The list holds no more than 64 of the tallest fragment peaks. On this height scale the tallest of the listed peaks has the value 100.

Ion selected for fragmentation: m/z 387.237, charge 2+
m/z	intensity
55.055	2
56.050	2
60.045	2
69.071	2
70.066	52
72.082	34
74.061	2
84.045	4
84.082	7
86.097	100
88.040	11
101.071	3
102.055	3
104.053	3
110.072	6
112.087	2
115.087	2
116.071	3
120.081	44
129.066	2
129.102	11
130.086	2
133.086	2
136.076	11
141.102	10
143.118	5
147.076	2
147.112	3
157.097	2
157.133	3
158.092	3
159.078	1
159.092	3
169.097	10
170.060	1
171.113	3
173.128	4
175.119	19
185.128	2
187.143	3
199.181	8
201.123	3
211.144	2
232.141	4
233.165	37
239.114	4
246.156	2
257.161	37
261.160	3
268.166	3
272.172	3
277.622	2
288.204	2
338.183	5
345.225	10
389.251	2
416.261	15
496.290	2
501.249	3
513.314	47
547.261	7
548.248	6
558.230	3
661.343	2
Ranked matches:
1. FIPAVAR | 0.80
2. FLPAVAR | 0.20
The I/L forms fit the peaks equally well.
Neutral mass: 772.459 Da
Labelled peaks (top candidate): y1 175.119, y2 246.156, y3 345.225, y4 416.261, y5 513.314, y5++ 257.161, b2 261.160, y1-NH3 158.092, y5-NH3 496.290, a2 233.165, int PA-CO 141.102, int AV-CO 143.118, int PA 169.097, int AV 171.113, int IP 211.144, int PAV 268.166, immonium P 70.066, immonium V 72.082, immonium L/I 86.097, immonium R-NH3 112.087, immonium F 120.081

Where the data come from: The sample derives from Myxococcus xanthus DK 1622. Experimental condition: strain: DK1622 derivative. Proteins were cut into peptides with trypsin. Tandem mass spectra were obtained on Q Exactive.